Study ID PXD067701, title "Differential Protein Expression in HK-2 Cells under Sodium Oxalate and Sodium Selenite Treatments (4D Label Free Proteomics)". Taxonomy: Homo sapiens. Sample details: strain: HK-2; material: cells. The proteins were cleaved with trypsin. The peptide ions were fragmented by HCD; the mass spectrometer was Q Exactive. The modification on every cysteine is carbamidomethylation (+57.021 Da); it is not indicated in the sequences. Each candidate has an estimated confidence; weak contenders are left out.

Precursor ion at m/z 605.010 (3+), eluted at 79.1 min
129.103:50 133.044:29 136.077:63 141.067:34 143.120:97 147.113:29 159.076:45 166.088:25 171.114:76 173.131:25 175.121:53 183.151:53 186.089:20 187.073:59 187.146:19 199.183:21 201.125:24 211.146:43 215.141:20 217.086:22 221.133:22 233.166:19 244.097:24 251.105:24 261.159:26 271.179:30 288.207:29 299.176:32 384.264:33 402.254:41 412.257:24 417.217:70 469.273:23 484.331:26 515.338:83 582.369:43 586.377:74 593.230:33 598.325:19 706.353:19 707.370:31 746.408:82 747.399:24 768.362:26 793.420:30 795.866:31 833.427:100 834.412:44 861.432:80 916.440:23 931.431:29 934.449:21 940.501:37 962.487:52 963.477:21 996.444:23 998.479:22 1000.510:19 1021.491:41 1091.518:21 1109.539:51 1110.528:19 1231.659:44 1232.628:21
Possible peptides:
1. AVLGAGLPISTPCTTINK, near certain
Modifications: only the fixed ones; Intensity explained: 33%; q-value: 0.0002; Source protein: Acetyl-CoA acetyltransferase, mitochondrial (ACAT1, P24752); Species: Homo sapiens; Neutral mass: 1812.008 Da; Termini: one end was not made by the enzyme; Residues the ladder does not order: A1-V2, L3-A5, P8-I9, P12-I16
Fragment ions:
833.427,y7
143.120,a2
171.114,b2
417.217,y7(2+)
129.103,y1-H2O
1231.659,y11
582.369,b7
1021.491,y9
384.264,a5
299.176,internal LGAG
147.113,y1
133.044,immonium C(cam)
261.159,y2
412.257,b5
469.273,b6
916.440,y8-H2O
934.449,y8
186.089,internal GAG